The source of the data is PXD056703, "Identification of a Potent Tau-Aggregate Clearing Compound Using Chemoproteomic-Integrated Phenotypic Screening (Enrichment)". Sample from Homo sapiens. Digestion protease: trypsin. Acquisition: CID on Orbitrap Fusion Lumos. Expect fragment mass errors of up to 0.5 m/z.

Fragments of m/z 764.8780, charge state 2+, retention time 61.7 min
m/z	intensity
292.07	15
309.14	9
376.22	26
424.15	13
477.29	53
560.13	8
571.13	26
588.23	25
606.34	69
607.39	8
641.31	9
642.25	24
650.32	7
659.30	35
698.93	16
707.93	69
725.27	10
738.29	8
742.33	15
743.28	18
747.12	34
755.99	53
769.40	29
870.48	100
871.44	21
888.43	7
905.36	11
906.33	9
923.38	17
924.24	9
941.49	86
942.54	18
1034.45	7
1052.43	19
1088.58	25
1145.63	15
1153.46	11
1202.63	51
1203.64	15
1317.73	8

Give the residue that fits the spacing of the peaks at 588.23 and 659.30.
The interval measures 71.07 and matches alanine (A), residue mass 71.04.

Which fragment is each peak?
309.14: b3-H2O
376.22: y1
424.15: b5-NH3
477.29: y2
560.13: a6
571.13: b6-NH3
588.23: b6
606.34: y3
607.39: y3 isotope
641.31: b7-H2O
642.25: b7-NH3
650.32: y10-H2O 2+
659.30: b7
698.93: y11-H2O 2+
707.93: y11 2+
742.33: b8-H2O
743.28: b8-NH3
755.99: precursor-H2O 2+
769.40: y4
870.48: y5
871.44: y5 isotope
905.36: b9-H2O
923.38: b9
924.24: b9 isotope
941.49: y6
942.54: y6 isotope
1034.45: b10-H2O
1052.43: b10
1088.58: y7
1145.63: y8
1153.46: b11
1202.63: y9
1203.64: y9 isotope
1317.73: y10

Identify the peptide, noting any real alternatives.
NPDGGFATYETK(tmt)
Confidence in the match: high